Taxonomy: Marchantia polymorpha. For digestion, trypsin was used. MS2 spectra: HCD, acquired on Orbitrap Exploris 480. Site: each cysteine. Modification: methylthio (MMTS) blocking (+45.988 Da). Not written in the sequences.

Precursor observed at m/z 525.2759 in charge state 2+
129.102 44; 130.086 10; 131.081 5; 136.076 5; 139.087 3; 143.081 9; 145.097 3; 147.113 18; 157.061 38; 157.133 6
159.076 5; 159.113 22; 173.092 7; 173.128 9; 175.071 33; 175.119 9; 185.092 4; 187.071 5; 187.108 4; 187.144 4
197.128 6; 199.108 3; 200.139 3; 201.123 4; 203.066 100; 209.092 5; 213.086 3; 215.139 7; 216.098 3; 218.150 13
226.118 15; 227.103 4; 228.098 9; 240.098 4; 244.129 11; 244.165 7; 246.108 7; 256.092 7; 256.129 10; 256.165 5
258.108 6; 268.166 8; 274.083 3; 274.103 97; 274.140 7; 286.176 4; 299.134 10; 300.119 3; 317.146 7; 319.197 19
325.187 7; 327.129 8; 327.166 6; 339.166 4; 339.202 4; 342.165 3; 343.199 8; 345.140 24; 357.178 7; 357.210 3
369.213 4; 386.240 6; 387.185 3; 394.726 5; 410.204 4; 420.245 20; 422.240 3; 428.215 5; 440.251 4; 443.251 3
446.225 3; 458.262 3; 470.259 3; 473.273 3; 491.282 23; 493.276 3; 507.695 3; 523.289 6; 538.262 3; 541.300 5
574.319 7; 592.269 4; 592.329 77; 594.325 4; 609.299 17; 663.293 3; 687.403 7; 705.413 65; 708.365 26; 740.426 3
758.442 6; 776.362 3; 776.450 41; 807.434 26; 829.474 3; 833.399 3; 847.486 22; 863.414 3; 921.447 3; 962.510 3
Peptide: SDAALTATTAK - 99%
PTMs: none; Elemental formula: C43H76N12O18; Share of listed intensity explained: 67%; Bond coverage: 10 of 10; Taxon: Marchantia polymorpha; Precursor neutral mass: 1048.537 Da; Peptide ends: one end was not made by the enzyme
Annotated peaks: y1 147.113 | y2 218.150 | y3 319.197 | y4 420.245 | y5 491.282 | y6 592.329 | y7 705.413 | y8 776.450 | y9 847.486 | y10 962.510 | b2 203.066 | b3 274.103 | b4 345.140 | y1-H2O 129.102 | y1-NH3 130.086 | y2-H2O 200.139 | y2-NH3 201.123 | y5-H2O 473.273 | y6-H2O 574.319 | y7-H2O 687.403 | y8-H2O 758.442 | y9-H2O 829.474 | b3-H2O 256.092 | b4-H2O 327.129 | a2 175.071 | a3 246.108 | a4 317.146 | internal AA 143.081 | internal TA-CO 145.097 | internal DA-CO 159.076 | internal TA 173.092 | internal DA 187.071 | internal LT-CO 187.144 | internal LT-H2O 197.128 | internal LT 215.139 | internal TAT-H2O 256.129 | internal AAL 256.165 | internal DAA 258.108 | internal ALT-H2O 268.166 | internal TAT 274.140 | internal ALT 286.176 | internal AALT 357.210